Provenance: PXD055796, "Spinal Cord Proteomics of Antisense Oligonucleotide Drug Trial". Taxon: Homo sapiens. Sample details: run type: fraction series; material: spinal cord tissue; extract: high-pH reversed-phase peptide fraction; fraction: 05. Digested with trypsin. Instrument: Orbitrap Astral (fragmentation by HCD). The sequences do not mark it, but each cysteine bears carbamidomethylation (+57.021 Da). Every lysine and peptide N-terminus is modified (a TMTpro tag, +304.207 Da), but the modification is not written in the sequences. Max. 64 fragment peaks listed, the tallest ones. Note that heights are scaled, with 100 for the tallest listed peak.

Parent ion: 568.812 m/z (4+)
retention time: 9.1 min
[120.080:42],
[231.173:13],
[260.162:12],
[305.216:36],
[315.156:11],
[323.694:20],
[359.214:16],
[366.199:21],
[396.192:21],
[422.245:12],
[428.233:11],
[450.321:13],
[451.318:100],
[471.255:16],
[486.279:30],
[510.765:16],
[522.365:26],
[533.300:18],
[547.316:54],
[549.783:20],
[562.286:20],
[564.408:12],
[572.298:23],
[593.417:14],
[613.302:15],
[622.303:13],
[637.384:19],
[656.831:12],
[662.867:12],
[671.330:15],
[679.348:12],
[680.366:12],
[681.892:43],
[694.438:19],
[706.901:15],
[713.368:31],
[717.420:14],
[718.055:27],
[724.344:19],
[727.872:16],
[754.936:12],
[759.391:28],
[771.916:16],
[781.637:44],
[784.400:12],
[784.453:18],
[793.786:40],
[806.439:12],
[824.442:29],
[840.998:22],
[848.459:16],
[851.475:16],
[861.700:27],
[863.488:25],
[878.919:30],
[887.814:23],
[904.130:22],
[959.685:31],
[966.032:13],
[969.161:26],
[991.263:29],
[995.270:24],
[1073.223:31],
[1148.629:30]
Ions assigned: 451.318 y1+ +K, 637.384 y3+ +DA, 784.453 y4+ +F, 547.316 b2+ +NQ, 717.420 b4+ +VA, 848.459 b5+ +M, 120.080 immonium F, 305.216 whole tag
Putative peptide: NQVAMNPTNTIFDAK
Assignment confidence: 99%
Could also be: none
Molecular formula: C87[13C]14H164N22[15N]4O30S | Calculated mass: 2271.2178 Da | Share of listed intensity explained: 21% | Backbone bonds with an ion: 6 of 14 | Protein's organism: Homo sapiens